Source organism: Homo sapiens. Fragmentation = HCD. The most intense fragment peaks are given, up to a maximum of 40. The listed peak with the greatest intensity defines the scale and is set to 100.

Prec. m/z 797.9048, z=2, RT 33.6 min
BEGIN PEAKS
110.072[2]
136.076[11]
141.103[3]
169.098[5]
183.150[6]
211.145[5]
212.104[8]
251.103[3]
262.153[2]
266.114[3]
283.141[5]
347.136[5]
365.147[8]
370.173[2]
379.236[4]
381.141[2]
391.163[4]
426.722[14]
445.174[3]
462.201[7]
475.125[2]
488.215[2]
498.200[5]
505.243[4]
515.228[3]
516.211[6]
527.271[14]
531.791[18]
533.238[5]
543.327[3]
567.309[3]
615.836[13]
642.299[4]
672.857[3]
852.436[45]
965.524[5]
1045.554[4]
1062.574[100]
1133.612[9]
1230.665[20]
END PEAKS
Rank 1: YSNPAPLPLDQHSR, probability 0.99
Modifications: none
Monoisotopic mass: 1593.7900 Da
Explained intensity: 94%
Bond coverage: 9 of 13
From protein: Leupaxin (LPXN, O60711)
Position in protein: 22-35
Taxon: Homo sapiens
Order not shown by the fragments: Y1-S2, P8-L9, Q11-H12, S13-R14
What each peak is:
110.072 H immonium
136.076 Y immonium
141.103 internal PA-CO
169.098 internal PA
183.150 internal PL-CO
211.145 internal PL
212.104 internal NP
251.103 b2
262.153 y2
283.141 internal NPA
347.136 b3-H2O
365.147 b3
370.173 internal SNPA
379.236 internal PAPL
426.722 y7++
445.174 b4-NH3
462.201 b4
505.243 a5
515.228 b5-H2O
516.211 b5-NH3
527.271 y4
531.791 y9++
533.238 b5
567.309 y10++
615.836 y11++
642.299 y5
672.857 y12++
852.436 y7
965.524 y8
1045.554 y9-NH3
1062.574 y9
1133.612 y10
1230.665 y11